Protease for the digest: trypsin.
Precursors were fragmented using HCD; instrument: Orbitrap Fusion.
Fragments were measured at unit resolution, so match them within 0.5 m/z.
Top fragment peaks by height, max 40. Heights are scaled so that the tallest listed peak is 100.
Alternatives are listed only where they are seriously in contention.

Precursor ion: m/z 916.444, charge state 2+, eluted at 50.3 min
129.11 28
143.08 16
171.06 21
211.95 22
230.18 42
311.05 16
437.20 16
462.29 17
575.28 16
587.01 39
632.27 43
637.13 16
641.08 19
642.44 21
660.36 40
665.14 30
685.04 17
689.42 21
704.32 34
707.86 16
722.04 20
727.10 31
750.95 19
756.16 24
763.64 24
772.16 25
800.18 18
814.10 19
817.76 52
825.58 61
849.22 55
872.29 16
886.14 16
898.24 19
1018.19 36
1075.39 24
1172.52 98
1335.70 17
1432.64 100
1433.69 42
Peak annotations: 800.18 -> y7, 1075.39 -> y10, 1172.52 -> y11, 587.01 -> y11++, 1335.70 -> y12, 1432.64 -> y13, 171.06 -> b2, 660.36 -> b6, 129.11 -> y1-H2O, 707.86 -> y13-H2O++, 143.08 -> a2, 632.27 -> a6, 1433.69 -> y13 isotope
Match: AVTQPYPGAFC[+57.0215]AVGEHK [probable, 90%]
Molecular formula: C82H122N22O24S; Monoisotopic mass: 1830.8723 Da; Matched intensity: 42%; Bonds covered: 6 of 16; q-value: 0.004; Stretches of unproven order: A1-V2, T3-Q4, G8-F10, C11-K17